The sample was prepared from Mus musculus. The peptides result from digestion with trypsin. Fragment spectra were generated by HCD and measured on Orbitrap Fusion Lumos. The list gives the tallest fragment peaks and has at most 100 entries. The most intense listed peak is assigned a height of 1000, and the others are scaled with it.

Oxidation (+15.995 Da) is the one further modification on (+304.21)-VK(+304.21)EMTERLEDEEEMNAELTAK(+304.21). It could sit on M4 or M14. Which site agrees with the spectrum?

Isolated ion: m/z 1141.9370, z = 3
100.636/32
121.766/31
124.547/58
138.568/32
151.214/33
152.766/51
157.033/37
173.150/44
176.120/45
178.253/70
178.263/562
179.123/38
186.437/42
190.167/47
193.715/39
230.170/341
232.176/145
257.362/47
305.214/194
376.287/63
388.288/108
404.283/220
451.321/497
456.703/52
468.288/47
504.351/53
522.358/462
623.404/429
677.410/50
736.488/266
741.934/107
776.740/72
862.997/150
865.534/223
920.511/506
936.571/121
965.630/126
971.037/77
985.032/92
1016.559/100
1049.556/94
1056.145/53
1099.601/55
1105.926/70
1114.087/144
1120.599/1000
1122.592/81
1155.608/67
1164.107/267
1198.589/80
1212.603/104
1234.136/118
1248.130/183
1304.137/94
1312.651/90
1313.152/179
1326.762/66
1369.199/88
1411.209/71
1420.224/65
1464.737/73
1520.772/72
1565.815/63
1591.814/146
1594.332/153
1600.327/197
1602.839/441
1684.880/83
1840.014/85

What is seen for b(7) 2+ at 741.934, b(9) 2+ at 862.997 and b(10) 2+ at 920.511 fits M14 and does not fit M4. The site is M14, that is, (+304.21)-VK(+304.21)EMTERLEDEEEM(+15.99)NAELTAK(+304.21).

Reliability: 0.99
Peak labels:
305.214  whole tag
376.287  a(1)
404.283  b(1)
451.321  y(1)
522.358  y(2)
623.404  y(3)
736.488  y(4)
741.934  b(7) 2+
862.997  b(9) 2+
865.534  y(5)
920.511  b(10) 2+
936.571  y(6)
965.630  b(3)
985.032  b(11) 2+
1049.556  b(12) 2+
1120.599  precursor-CH4SO 3+
1326.762  b(6)
1520.772  y(11)-CH4SO
1840.014  b(10)